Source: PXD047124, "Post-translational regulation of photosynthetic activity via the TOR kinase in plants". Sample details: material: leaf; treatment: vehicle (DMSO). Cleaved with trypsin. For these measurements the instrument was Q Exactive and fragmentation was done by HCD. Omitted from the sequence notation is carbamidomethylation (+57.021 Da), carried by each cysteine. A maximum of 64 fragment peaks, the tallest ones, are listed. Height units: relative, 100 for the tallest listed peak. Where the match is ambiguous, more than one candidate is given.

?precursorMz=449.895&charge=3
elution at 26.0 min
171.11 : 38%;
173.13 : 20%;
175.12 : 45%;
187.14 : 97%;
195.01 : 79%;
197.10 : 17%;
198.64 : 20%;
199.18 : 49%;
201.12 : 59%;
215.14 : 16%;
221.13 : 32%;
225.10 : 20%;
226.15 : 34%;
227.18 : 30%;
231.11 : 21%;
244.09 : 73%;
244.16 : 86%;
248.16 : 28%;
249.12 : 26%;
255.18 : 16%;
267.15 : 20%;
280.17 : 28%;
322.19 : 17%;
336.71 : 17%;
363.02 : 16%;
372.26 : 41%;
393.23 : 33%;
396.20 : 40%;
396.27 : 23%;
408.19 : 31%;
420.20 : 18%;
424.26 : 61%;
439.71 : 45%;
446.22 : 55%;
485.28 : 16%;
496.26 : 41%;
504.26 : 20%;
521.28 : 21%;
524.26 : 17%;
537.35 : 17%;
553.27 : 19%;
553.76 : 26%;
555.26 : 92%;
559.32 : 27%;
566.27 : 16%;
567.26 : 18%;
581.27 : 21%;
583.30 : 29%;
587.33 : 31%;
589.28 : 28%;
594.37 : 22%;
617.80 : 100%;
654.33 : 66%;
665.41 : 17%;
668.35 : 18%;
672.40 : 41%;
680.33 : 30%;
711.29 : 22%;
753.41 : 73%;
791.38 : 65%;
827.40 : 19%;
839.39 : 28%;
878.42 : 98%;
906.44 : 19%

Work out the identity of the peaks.
248.16,y2 +TK
408.19,y3 +C
555.26,y4 +F
654.33,y5 +V
791.38,y6 +H
396.20,y6(2+)
878.42,y7 +S
439.71,y7(2+)
553.76,y9(2+) +DL
589.28,y10(2+) +A
617.80,y11(2+) +G
171.11,b2 +IG
244.09,int(GAD)

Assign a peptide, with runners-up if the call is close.
1. IGADLSHVFCTK: firm, 99%